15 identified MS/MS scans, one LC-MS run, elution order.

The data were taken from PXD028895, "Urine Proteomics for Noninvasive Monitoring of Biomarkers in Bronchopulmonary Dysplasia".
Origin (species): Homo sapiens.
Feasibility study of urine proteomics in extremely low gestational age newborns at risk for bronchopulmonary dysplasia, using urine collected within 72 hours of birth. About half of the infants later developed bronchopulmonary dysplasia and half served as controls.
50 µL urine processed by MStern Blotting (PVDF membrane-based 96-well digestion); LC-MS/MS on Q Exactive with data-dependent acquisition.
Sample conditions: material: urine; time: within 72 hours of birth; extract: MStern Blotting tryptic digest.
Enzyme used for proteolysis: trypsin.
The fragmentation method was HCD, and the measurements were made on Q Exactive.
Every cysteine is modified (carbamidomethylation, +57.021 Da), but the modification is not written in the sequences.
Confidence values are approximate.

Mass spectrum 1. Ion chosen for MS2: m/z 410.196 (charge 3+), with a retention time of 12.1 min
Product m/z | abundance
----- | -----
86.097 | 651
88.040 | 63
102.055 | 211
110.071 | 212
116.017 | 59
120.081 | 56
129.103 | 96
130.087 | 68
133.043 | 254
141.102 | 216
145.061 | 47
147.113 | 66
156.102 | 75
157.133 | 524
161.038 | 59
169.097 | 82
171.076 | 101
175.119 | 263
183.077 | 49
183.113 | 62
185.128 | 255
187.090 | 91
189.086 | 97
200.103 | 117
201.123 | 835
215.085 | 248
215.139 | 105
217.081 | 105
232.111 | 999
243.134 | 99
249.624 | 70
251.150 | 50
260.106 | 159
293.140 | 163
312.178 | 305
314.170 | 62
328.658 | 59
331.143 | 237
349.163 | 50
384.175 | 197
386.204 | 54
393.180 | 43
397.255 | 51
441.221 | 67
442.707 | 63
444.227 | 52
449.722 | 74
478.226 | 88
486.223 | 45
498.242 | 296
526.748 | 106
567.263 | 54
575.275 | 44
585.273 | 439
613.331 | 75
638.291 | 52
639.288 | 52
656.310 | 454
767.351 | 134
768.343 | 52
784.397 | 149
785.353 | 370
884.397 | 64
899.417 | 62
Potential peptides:
1) CVALEASGEHR (confident)
PTMs: only the fixed ones
Protein match: Endosialin (CD248, Q9HCU0)
Taxon: Homo sapiens
Assignments: 232.111 [a2], 86.097 [imm L/I], 157.133 [AL-CO internal], 656.310 [y6], 585.273 [y5], 785.353 [y7], 312.178 [y2], 498.242 [y4], 175.119 [y1], 185.128 [AL internal], 133.043 [a1], 331.143 [b3], 110.071 [imm H], 102.055 [imm E], 384.175 [y7-H2O²⁺], 293.140 [y5²⁺], 260.106 [b2], 215.139 [LE-CO internal], 243.134 [LE internal], 449.722 [y8²⁺], 249.624 [y4²⁺], 441.221 [y3], 314.170 [ALE internal], 328.658 [y6²⁺], 567.263 [y5-H2O], 639.288 [y6-NH3], 444.227 [b4], 145.061 [SG internal], 393.180 [y7²⁺]

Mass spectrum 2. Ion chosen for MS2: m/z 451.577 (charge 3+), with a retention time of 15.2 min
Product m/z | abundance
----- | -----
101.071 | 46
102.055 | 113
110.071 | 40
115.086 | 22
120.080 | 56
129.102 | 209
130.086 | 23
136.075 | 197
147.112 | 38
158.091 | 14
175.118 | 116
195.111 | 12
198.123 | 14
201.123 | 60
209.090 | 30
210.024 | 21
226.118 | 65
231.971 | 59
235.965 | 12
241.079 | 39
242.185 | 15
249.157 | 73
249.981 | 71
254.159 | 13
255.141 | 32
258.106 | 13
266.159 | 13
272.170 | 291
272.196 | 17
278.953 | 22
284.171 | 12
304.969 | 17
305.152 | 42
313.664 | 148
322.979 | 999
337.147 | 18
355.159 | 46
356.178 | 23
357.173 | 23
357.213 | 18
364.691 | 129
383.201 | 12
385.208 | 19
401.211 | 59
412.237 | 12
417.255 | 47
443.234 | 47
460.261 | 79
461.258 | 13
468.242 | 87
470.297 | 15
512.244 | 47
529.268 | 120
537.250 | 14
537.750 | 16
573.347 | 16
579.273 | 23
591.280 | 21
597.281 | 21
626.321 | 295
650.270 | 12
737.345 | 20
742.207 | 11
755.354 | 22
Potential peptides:
1) LKDLQEPQEPR (confident)
PTMs: none
Protein match: Guanylin (GUCA2A, Q02747)
Taxon: Homo sapiens
Assignments: 626.321 [y5], 272.170 [y2], 313.664 [y5²⁺], 529.268 [y4], 175.118 [y1], 102.055 [imm E], 468.242 [b8-NH3²⁺], 401.211 [y3], 512.244 [y4-NH3], 101.071 [imm Q], 355.159 [QEP internal], 305.152 [y5-NH3²⁺], 255.141 [y2-NH3], 357.173 [DLQ internal], 737.345 [y6-H2O], 357.213 [b3], 337.147 [QEP-H2O internal], 470.297 [b4], 242.185 [b2], 158.091 [y1-NH3], 254.159 [y2-H2O], 383.201 [y3-H2O]

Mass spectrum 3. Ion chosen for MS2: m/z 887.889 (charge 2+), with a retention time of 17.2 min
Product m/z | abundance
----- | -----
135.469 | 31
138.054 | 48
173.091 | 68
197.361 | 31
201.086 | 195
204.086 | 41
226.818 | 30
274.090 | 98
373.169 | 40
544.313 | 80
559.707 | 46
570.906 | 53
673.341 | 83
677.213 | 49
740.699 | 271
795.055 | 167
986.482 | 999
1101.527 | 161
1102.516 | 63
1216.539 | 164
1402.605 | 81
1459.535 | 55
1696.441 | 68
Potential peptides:
1) AEATDADDPETDNAALR (fairly confident)
PTMs: none
Protein match: Cadherin-15 (CDH15, P55291)
Taxon: Homo sapiens
Assignments: 986.482 [y9], 201.086 [b2], 1216.539 [y11], 1101.527 [y10], 1402.605 [y13], 544.313 [y5], 173.091 [a2], 373.169 [b4]

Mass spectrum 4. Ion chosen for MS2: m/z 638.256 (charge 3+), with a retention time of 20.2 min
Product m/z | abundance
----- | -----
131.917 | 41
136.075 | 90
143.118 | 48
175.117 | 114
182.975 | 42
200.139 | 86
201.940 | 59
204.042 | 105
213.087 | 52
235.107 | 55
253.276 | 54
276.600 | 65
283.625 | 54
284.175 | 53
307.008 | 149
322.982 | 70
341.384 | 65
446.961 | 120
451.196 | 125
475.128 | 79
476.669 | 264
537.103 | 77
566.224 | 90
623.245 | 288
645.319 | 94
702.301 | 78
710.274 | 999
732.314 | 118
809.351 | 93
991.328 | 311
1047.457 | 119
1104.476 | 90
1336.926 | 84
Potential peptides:
1) LGEECDDGDLVSGDGCSK (fairly confident)
PTMs: only the fixed ones
Protein match: Pappalysin-2 (PAPPA2, Q9BXP8)
Taxon: Homo sapiens
Assignments: 710.274 [y7], 991.328 [b9], 623.245 [y6], 451.196 [y4], 809.351 [y8], 566.224 [y5], 143.118 [a2]

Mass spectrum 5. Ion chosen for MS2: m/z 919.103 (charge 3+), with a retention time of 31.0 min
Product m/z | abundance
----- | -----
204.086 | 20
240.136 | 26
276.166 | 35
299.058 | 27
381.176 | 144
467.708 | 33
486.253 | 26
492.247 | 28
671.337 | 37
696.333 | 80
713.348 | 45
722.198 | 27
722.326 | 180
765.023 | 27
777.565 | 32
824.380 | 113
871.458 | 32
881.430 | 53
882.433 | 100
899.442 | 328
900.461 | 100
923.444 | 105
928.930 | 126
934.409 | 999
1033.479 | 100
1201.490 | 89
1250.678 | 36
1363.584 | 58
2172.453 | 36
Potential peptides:
1) EGVQKEDIPPADLSDQVPDTESETR (fairly confident)
PTMs: none
Protein match: Complement C3 (C3, P01024)
Taxon: Homo sapiens
Assignments: 934.409 [y8], 899.442 [b8], 722.326 [y6], 381.176 [PPAD internal], 928.930 [y17²⁺], 1033.479 [y9], 882.433 [b8-NH3], 1363.584 [y12], 881.430 [b8-H2O], 671.337 [b6], 276.166 [y2], 467.708 [y8²⁺], 492.247 [y4], 486.253 [KEDI internal]

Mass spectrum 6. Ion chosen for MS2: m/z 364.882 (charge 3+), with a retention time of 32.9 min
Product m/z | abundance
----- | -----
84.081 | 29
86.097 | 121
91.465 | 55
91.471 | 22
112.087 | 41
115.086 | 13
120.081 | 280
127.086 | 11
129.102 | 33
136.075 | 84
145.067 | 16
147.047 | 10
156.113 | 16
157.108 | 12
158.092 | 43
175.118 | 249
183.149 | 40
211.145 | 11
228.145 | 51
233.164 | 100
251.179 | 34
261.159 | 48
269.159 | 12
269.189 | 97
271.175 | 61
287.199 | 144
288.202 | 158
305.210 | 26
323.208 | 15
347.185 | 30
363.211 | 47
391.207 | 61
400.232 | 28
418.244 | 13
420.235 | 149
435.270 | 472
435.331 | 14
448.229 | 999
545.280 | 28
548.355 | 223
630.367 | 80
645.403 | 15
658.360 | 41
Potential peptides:
1) RAYGPLFLR (confident)
PTMs: none
Protein match: Matrix remodeling-associated protein 8 (MXRA8, Q9BRK3)
Taxon: Homo sapiens
Assignments: 448.229 [b4], 435.270 [y3], 120.081 [imm F], 175.118 [y1], 548.355 [y4], 288.202 [y2], 420.235 [a4], 86.097 [imm L/I], 233.164 [LF-CO internal], 136.075 [imm Y], 630.367 [a6], 391.207 [b3], 271.175 [y2-NH3], 228.145 [b2], 261.159 [LF internal], 363.211 [a3], 158.092 [y1-NH3], 112.087 [imm R-NH3], 658.360 [b6], 183.149 [PL-CO internal], 545.280 [b5], 323.208 [y5²⁺], 645.403 [y5], 418.244 [y3-NH3], 157.108 [y1-H2O], 211.145 [PL internal]

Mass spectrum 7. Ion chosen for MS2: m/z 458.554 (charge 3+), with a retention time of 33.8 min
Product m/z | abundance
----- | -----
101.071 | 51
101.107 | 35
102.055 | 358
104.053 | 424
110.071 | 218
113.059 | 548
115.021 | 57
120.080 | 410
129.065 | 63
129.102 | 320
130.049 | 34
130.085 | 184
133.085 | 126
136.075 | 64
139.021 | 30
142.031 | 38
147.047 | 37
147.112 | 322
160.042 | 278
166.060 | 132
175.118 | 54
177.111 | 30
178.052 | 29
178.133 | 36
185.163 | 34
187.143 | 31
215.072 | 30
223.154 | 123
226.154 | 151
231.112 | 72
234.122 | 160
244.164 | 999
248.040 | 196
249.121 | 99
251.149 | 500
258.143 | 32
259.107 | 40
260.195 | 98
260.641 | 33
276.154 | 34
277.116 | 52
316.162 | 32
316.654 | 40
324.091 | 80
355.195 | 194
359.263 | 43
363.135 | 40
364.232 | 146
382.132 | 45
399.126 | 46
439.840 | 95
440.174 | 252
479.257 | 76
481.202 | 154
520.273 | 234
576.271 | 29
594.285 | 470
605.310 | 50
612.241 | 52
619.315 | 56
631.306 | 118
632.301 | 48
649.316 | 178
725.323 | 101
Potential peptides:
1) LHIDDMEFEPK (confident)
PTMs: none
Protein match: Vascular cell adhesion protein 1 (VCAM1, P19320)
Taxon: Homo sapiens
Assignments: 244.164 [y2], 251.149 [b2], 594.285 [b5], 104.053 [imm M], 120.080 [imm F], 102.055 [imm E], 147.112 [y1], 129.102 [y1-H2O], 520.273 [y4], 110.071 [imm H], 355.195 [y3-H2O], 130.085 [y1-NH3], 649.316 [y5], 481.202 [HIDD internal], 226.154 [y2-H2O], 364.232 [b3], 223.154 [a2], 631.306 [y5-H2O], 725.323 [b6], 249.121 [EF-CO internal], 479.257 [b4], 277.116 [EF internal], 259.107 [EF-H2O internal], 101.107 [imm K], 260.641 [y4²⁺], 576.271 [b5-H2O]

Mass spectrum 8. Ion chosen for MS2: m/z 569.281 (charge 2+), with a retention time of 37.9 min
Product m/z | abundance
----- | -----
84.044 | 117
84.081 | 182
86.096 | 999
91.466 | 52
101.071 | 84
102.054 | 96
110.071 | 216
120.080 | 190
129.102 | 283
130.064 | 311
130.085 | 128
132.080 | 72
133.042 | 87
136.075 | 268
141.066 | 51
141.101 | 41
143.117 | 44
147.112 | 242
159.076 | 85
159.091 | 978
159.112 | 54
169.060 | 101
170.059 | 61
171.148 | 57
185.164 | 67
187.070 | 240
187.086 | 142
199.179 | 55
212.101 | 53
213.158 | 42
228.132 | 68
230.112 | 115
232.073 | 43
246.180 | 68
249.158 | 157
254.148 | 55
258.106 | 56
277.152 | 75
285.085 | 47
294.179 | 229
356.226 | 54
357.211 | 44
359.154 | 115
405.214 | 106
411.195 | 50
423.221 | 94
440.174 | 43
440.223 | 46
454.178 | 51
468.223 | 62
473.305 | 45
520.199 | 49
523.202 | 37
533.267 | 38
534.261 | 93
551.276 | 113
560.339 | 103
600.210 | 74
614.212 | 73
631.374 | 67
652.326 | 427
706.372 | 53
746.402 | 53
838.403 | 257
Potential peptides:
1) EGLWTQEFK (confident)
PTMs: none
Protein match: Pappalysin-2 (PAPPA2, Q9BXP8)
Taxon: Homo sapiens
Assignments: 86.096 [imm L/I], 159.091 [imm W], 652.326 [y5], 129.102 [y1-H2O], 838.403 [y6], 147.112 [y1], 187.070 [b2], 294.179 [y2], 120.080 [imm F], 84.081 [imm K-NH3], 130.085 [y1-NH3], 84.044 [imm E-H2O], 230.112 [TQ internal], 359.154 [TQE internal], 551.276 [y4], 405.214 [y3-H2O], 169.060 [b2-H2O], 102.054 [a1], 423.221 [y3], 159.076 [a2], 101.071 [imm Q], 277.152 [y2-NH3], 468.223 [b4-H2O], 258.106 [QE internal], 212.101 [TQ-H2O internal], 411.195 [y6-NH3²⁺], 533.267 [y4-H2O]

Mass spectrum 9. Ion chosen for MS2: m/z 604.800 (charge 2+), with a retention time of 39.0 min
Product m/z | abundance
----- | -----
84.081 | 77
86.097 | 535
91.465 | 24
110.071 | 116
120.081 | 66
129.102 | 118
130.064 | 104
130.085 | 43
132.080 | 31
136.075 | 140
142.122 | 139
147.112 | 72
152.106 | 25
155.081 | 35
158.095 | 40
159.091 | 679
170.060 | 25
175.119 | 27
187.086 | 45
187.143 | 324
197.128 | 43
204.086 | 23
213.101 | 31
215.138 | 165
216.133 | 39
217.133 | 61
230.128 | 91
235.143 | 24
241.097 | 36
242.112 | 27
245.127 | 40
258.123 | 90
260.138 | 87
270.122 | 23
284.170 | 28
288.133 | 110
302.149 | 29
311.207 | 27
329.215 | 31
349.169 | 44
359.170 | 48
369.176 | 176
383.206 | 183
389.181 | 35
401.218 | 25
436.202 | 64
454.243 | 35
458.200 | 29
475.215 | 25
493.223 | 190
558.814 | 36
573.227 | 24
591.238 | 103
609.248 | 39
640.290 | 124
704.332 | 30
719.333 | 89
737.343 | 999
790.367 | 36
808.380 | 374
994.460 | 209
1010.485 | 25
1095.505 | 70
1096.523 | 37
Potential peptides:
1) ITWAPFGSSDK (confident)
PTMs: none
Protein match: Collagen alpha-1(XII) chain (COL12A1, Q99715)
Taxon: Homo sapiens
Assignments: 737.343 [y7], 159.091 [imm W], 86.097 [imm L/I], 808.380 [y8], 187.143 [a2], 994.460 [y9], 493.223 [y5], 383.206 [b3-H2O], 369.176 [y7²⁺], 215.138 [b2], 640.290 [y6], 129.102 [y1-H2O], 288.133 [TW internal], 591.238 [PFGSSD internal], 230.128 [WA-CO internal], 258.123 [WA internal], 719.333 [y7-H2O], 260.138 [TW-CO internal], 84.081 [imm K-NH3], 147.112 [y1], 1095.505 [y10], 120.081 [imm F], 436.202 [y4], 217.133 [PF-CO internal], 359.170 [TWA internal], 349.169 [y3], 197.128 [b2-H2O], 130.085 [y1-NH3], 245.127 [PF internal], 790.367 [y8-H2O], 389.181 [PFGS internal], 454.243 [b4-H2O], 302.149 [PFG internal], 475.215 [y5-H2O], 401.218 [b3], 270.122 [TW-H2O internal]

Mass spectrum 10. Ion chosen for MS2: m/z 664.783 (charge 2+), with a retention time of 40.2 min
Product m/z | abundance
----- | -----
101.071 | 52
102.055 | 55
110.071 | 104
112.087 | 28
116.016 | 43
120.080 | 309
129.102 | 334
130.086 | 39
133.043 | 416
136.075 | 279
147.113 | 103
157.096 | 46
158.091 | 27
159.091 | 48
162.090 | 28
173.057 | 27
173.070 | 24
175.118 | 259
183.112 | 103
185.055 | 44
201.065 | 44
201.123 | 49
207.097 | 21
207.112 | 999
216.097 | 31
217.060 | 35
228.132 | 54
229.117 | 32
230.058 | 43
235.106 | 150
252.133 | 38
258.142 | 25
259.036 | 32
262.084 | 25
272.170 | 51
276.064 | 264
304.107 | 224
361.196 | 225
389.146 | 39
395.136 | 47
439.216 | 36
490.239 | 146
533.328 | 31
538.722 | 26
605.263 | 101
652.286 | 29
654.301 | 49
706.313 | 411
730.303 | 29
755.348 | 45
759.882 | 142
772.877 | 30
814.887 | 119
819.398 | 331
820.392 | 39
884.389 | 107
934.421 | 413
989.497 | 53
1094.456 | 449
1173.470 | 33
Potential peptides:
1) SFCDLTDEWR (confident)
PTMs: only the fixed ones
Protein match: Interferon alpha/beta receptor 2 (IFNAR2, P48551)
Taxon: Homo sapiens
Assignments: 207.112 [a2], 1094.456 [y8], 133.043 [imm C(cam)], 934.421 [y7], 706.313 [y5], 819.398 [y6], 120.080 [imm F], 276.064 [CD internal], 175.118 [y1], 361.196 [y2], 235.106 [b2], 490.239 [y3], 605.263 [y4], 102.055 [imm E], 201.123 [DL-CO internal], 159.091 [imm W], 395.136 [b3], 389.146 [CDL internal], 229.117 [DL internal], 112.087 [imm R-NH3], 158.091 [y1-NH3], 538.722 [y8-H2O²⁺]
Apparently also in the isolation window: GVCEETSGAYEK/2 at m/z 665.29, with 147.113 [y1], 157.096 [b2], 439.216 [y3], 654.301 [y6], 755.348 [y7], 884.389 [y8], 1173.470 [y10]

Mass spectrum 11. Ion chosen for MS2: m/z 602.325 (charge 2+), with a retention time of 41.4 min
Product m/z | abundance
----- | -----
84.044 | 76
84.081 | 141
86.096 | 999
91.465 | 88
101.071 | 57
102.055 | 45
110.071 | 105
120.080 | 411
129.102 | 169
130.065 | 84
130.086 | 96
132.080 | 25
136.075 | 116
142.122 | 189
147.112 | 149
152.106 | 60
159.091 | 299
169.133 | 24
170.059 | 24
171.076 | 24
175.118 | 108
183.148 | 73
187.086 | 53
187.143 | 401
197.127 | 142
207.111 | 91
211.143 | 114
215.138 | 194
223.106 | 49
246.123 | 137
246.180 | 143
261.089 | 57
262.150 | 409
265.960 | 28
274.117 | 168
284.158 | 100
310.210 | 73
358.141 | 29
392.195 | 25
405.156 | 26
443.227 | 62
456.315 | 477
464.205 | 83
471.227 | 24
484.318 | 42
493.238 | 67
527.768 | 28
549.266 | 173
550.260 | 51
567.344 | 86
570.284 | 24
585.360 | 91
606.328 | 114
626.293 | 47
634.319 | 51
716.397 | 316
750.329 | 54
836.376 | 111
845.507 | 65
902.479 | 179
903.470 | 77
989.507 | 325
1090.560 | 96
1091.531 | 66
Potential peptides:
1) ITSWMEPIVK (confident)
PTMs: none
Protein match: Phosphatidylethanolamine-binding protein 4 (PEBP4, Q96S96)
Taxon: Homo sapiens
Assignments: 86.096 [imm L/I], 456.315 [y4], 187.143 [a2], 989.507 [y8], 716.397 [y6], 159.091 [imm W], 215.138 [b2], 902.479 [y7], 129.102 [y1-H2O], 274.117 [SW internal], 147.112 [y1], 246.180 [y2], 197.127 [b2-H2O], 84.081 [imm K-NH3], 246.123 [SW-CO internal], 211.143 [PI internal], 284.158 [b3-H2O], 130.086 [y1-NH3], 1090.560 [y9], 585.360 [y5], 567.344 [y5-H2O], 84.044 [imm E-H2O], 310.210 [PIV internal], 183.148 [PI-CO internal], 443.227 [y7-NH3²⁺], 261.089 [ME internal], 102.055 [imm E], 358.141 [MEP internal], 405.156 [SWM internal], 471.227 [MEPI internal]

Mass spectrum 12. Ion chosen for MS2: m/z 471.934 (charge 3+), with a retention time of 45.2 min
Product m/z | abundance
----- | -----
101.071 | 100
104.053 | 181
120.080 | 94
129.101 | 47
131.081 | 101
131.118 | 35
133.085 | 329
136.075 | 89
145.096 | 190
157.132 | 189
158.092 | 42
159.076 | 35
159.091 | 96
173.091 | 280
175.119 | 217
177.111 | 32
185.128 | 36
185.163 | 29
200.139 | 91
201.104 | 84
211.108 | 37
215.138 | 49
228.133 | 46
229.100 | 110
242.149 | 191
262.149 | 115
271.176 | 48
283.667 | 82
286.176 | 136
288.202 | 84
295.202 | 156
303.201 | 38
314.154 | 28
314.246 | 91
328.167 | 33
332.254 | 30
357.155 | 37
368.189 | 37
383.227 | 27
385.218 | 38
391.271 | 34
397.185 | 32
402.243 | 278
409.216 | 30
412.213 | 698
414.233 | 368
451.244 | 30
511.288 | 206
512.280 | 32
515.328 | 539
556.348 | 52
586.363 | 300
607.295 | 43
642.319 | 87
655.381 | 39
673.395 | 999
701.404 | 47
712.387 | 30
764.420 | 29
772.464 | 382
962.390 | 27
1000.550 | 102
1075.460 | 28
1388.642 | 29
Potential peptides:
1) TALQPMVSALNIR (confident)
PTMs: none
Protein match: Uromodulin (UMOD, P07911)
Taxon: Homo sapiens
Assignments: 673.395 [y6], 515.328 [y4], 772.464 [y7], 414.233 [b4], 586.363 [y5], 173.091 [b2], 402.243 [y3], 175.119 [y1], 511.288 [b5], 242.149 [LQ internal], 145.096 [a2], 157.132 [AL-CO internal], 104.053 [imm M], 286.176 [b3], 229.100 [PM internal], 1000.550 [y9], 131.081 [SA-CO internal], 101.071 [imm Q], 200.139 [LN-CO internal], 642.319 [b6], 288.202 [y2], 201.104 [PM-CO internal], 271.176 [y2-NH3], 228.133 [LN internal], 158.092 [y1-NH3], 655.381 [y6-H2O], 385.218 [y3-NH3], 357.155 [QPM internal], 185.128 [AL internal], 159.076 [SA internal], 328.167 [PMV internal]

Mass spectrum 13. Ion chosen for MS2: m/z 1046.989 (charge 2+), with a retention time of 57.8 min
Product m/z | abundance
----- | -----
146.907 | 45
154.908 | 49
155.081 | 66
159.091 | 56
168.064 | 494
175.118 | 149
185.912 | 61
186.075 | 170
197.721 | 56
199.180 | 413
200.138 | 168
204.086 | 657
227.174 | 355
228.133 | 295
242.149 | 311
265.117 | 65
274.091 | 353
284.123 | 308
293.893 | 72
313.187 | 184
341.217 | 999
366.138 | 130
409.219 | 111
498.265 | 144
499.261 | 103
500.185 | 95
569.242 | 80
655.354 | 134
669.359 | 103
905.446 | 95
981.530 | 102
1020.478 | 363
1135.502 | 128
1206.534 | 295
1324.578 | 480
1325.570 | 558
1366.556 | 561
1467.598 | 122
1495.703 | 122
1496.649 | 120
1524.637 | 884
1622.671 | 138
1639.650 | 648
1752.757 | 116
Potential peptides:
1) QIVSALDFCHSYSICHR (fairly confident)
PTMs: only the fixed ones
Protein match: Serine/threonine-protein kinase BRSK1 (BRSK1, Q8TDC3)
Taxon: Homo sapiens
Assignments: 341.217 [b3], 1366.556 [y10], 242.149 [b2], 175.118 [y1], 1752.757 [y14]

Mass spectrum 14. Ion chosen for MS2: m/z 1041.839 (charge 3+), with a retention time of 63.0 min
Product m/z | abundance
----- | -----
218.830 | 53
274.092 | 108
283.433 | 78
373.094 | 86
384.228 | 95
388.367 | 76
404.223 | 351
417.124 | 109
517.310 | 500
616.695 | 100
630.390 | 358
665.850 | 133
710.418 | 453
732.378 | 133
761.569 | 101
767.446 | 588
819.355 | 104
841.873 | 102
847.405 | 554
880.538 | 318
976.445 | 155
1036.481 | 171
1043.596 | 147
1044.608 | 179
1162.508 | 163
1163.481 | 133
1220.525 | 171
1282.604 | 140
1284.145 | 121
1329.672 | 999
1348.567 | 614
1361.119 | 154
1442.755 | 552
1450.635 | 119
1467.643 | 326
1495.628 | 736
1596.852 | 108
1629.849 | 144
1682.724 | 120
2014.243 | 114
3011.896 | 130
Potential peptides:
1) RGFGSLNDEGEGEFWLGNDYLHLLTQR (confident)
PTMs: none
Protein match: Fibrinogen alpha chain (FGA, P02671)
Taxon: Homo sapiens
Assignments: 1329.672 [y11], 1495.628 [b14], 1348.567 [b13], 767.446 [y6], 847.405 [b8], 1442.755 [y12], 517.310 [y4], 630.390 [y5], 404.223 [y3], 1467.643 [a14], 880.538 [y7], 1044.608 [y8 13C], 1162.508 [b11], 976.445 [b9], 1043.596 [y8], 732.378 [b7], 384.228 [y6²⁺]

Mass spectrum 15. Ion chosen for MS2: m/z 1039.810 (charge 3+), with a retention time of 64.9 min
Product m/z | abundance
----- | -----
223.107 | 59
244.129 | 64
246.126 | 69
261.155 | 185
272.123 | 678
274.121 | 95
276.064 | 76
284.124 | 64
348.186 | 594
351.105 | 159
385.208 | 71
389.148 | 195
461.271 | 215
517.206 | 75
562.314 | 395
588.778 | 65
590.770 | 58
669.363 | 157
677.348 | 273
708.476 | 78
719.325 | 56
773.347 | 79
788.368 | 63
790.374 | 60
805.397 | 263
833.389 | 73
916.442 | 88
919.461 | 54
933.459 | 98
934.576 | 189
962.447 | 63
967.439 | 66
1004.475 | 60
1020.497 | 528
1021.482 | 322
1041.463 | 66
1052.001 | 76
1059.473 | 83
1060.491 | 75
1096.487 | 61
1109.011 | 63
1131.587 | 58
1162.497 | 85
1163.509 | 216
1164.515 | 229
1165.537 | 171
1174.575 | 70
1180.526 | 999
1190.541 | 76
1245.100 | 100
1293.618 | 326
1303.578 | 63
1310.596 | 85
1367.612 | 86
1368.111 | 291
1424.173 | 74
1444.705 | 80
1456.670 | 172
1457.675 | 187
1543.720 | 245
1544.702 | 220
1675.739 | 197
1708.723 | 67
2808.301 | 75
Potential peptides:
1) GDVLDCLQDGEKIMSYICSQQDTLSNK (confident)
PTMs: only the fixed ones
Protein match: Alpha-fetoprotein (AFP, P02771)
Taxon: Homo sapiens
Assignments: 1180.526 [y10], 272.123 [b3], 348.186 [y3], 1020.497 [y9], 562.314 [y5], 1293.618 [y11], 677.348 [y6], 805.397 [y7], 1543.720 [y13], 1164.515 [y20-NH3²⁺], 1163.509 [y10-NH3], 461.271 [y4], 389.148 [LDC internal], 1457.675 [y12 13C], 261.155 [y2], 1456.670 [y12], 933.459 [y8], 274.121 [CL internal], 916.442 [y8-NH3], 1162.497 [y10-H2O], 773.347 [b7], 276.064 [DC internal], 517.206 [DCLQ internal], 385.208 [b4], 246.126 [CL-CO internal], 244.129 [a3], 788.368 [y7-NH3], 1109.011 [y19²⁺], 590.770 [y10²⁺]